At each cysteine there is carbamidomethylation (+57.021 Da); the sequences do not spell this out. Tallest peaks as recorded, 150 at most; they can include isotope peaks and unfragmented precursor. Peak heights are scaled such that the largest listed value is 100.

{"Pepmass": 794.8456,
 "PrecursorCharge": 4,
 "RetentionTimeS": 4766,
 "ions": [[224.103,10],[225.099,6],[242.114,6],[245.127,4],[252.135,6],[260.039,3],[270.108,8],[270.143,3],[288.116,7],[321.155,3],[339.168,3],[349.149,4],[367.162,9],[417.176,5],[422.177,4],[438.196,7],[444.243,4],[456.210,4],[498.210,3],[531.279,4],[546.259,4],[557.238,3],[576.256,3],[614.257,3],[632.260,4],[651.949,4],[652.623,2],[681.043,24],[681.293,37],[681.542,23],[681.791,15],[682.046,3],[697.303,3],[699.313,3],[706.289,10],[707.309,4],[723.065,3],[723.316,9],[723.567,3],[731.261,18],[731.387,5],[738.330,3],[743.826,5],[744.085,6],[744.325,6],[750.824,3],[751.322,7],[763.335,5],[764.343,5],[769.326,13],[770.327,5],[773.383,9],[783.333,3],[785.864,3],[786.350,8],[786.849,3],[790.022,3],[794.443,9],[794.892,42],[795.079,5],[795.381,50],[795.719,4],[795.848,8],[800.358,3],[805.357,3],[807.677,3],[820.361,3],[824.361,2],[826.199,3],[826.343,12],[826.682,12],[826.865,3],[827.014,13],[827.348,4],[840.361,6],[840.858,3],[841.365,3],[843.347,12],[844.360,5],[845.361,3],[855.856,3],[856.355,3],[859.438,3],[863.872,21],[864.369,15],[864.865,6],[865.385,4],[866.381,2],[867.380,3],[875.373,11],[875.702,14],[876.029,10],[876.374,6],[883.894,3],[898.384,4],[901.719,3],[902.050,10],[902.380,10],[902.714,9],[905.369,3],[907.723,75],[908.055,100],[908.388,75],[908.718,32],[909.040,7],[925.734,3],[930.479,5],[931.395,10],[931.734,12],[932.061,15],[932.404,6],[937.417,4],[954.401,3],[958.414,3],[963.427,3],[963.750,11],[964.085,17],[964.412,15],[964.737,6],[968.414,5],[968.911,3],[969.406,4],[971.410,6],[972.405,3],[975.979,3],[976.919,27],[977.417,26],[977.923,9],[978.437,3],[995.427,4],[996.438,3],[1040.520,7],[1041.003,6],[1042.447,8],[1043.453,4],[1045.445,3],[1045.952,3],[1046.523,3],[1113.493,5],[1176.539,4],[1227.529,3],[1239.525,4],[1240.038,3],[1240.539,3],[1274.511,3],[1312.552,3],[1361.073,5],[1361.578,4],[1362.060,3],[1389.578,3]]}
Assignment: EGTPAPFGDQSHPEPESWNAAQHCQQDR
How sure: 0.99
Monoisotopic mass: 3175.3438 Da; Share of listed intensity explained: 56%; Backbone bonds with an ion: 17 of 27; From protein: Extracellular matrix protein 1 (ECM1, Q16610); Position in protein: 128-155; Taxon: Homo sapiens; Measured neutral mass: 3175.353 Da; Residues whose order the peaks leave open: E1-T3, G8-S11, P13-E14, P15-E16, Q25-R28
Interpreted peaks:
  546.259 y4
  706.289 y5
  843.347 y6
  422.177 y6(2+)
  971.410 y7
  1042.447 y8
  1113.493 y9
  557.238 y9(2+)
  1227.529 y10
  614.257 y10(2+)
  707.309 y11(2+)
  750.824 y12(2+)
  863.872 y14(2+)
  576.256 y14(3+)
  976.919 y16(2+)
  1045.445 y17(2+)
  697.303 y17(3+)
  826.343 y21(3+)
  1312.552 y22(2+)
  875.373 y22(3+)
  1361.073 y23(2+)
  907.723 y23(3+)
  931.395 y24(3+)
  963.750 y25(3+)
  723.065 y25(4+)
  288.116 b3
  456.210 b5
  824.361 b23(3+)
  954.401 y7-NH3
  968.414 y16-NH3(2+)
  270.108 b3-H2O
  367.162 b4-H2O
  438.196 b5-H2O
  225.099 int SH
  245.127 int PF
  252.135 int TPA-H2O
  270.143 int TPA
  417.176 int PFGD
  723.316 y25(4+)+i
  723.567 y25(4+)+2i
  826.682 y21(3+)+i
  827.014 y21(3+)+2i
  827.348 y21(3+)+3i
  864.369 y14(2+)+i
  864.865 y14(2+)+2i
  875.702 y22(3+)+i
  908.055 y23(3+)+i
  908.388 y23(3+)+2i
  908.718 y23(3+)+3i
  931.734 y24(3+)+i
  932.061 y24(3+)+2i
  964.085 y25(3+)+i
  964.412 y25(3+)+2i
  968.911 y16-NH3(2+)+i
  969.406 y16-NH3(2+)+2i
  972.405 y7+i
  977.417 y16(2+)+i
  977.923 y16(2+)+2i
  1043.453 y8+i
  1045.952 y17(2+)+i
  1361.578 y23(2+)+i

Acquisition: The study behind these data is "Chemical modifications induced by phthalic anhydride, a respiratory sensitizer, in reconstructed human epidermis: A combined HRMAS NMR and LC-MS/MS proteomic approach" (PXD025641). The material is from Homo sapiens. The sample: material: reconstructed human epidermis. Cleaved with trypsin. Analysis was carried out on Q Exactive HF.